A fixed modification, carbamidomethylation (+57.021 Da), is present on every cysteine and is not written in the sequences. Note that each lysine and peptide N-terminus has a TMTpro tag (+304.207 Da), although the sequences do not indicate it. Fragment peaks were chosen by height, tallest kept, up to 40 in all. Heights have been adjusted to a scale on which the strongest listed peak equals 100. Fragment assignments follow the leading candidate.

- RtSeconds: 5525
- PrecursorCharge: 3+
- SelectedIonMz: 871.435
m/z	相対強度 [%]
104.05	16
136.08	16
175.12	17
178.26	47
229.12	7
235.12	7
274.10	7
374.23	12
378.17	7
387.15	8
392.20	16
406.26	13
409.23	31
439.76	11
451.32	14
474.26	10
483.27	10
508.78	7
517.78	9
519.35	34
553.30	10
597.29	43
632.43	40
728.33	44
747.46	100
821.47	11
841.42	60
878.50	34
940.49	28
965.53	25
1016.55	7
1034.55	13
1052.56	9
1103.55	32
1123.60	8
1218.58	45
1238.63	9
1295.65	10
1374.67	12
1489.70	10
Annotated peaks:
m/z 747.46: b4
m/z 841.42: y7
m/z 1218.58: y10
m/z 728.33: y6
m/z 597.29: y5
m/z 632.43: b3
m/z 519.35: b2
m/z 878.50: b5
m/z 1103.55: y9
m/z 409.23: y3
m/z 940.49: y8
m/z 965.53: b6
m/z 175.12: y1
m/z 392.20: y3-NH3
m/z 136.08: Imm-Y
m/z 104.05: Imm-M
m/z 1034.55: b7-H2O
m/z 406.26: b1
m/z 1374.67: y12
m/z 1295.65: b10
m/z 1489.70: y13
m/z 1052.56: b7
m/z 1238.63: b9
m/z 1123.60: b8
m/z 387.15: internal N(+0.98)GVD
m/z 274.10: internal SAN(+0.98)
m/z 235.12: internal PH
m/z 229.12: internal ID
m/z 378.17: internal VDY
Candidate sequences:
* TIIDMSSAN(+0.98)GVDYVIMGMPHR, 0.99
Elemental formula: C106[13C]7H183N27[15N]2O35S3
Calculated monoisotopic mass: 2611.2769 Da
Bonds covered: 18 of 20
Source protein: 2-oxoglutarate dehydrogenase complex component E1 (Ogdh, Q60597)

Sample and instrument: The biological source of the sample is Mus musculus. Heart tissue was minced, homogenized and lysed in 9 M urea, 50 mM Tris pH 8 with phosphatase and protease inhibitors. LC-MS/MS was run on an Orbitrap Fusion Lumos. Sample conditions: material: heart. Peptides were produced with trypsin as the protease. Instrument = Orbitrap Fusion Lumos; fragmentation = HCD.